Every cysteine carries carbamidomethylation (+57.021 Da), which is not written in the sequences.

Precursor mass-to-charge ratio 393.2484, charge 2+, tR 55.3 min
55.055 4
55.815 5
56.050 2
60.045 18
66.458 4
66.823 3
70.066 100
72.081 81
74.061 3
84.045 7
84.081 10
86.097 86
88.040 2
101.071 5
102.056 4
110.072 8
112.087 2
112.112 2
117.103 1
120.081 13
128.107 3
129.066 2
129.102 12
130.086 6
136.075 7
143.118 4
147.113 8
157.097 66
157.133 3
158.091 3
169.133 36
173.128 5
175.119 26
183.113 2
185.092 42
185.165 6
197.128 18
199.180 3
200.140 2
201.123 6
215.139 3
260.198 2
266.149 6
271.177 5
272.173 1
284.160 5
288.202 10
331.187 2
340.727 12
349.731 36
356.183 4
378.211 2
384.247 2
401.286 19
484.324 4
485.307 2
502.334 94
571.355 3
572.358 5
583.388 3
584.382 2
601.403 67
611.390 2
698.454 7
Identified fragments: 175.119 (y1); 288.202 (y2); 401.286 (y3); 502.334 (y4); 601.403 (y5); 698.454 (y6); 349.731 (y6²⁺); 185.092 (b2); 284.160 (b3); 158.091 (y1-NH3); 271.177 (y2-NH3); 484.324 (y4-H2O); 485.307 (y4-NH3); 583.388 (y5-H2O); 584.382 (y5-NH3); 340.727 (y6-H2O²⁺); 266.149 (b3-H2O); 60.045 (a1); 157.097 (a2); 169.133 (int(PV-CO)); 173.128 (int(VT-CO)); 183.113 (int(VT-H2O)); 197.128 (int(PV)); 201.123 (int(VT)); 215.139 (int(TL)); 70.066 (imm. P); 72.081 (imm. V); 74.061 (imm. T); 86.097 (imm. L/I); 112.087 (imm. R-NH3)
Candidate sequences:
#1 SPVTLLR, 99%
Modified residues: none
Molecular formula: C35H64N10O10
Bond coverage: 6 of 6
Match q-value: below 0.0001
Protein match: Transportin-3 (TNPO3, Q9Y5L0)
Protein positions: 763-769
Organism: Homo sapiens
Observed mass: 784.482 Da

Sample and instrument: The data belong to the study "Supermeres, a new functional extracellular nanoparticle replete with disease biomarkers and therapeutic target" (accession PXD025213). This sample is of Homo sapiens origin. The peptides result from digestion with trypsin. MS/MS on Q Exactive Plus, fragmentation by HCD.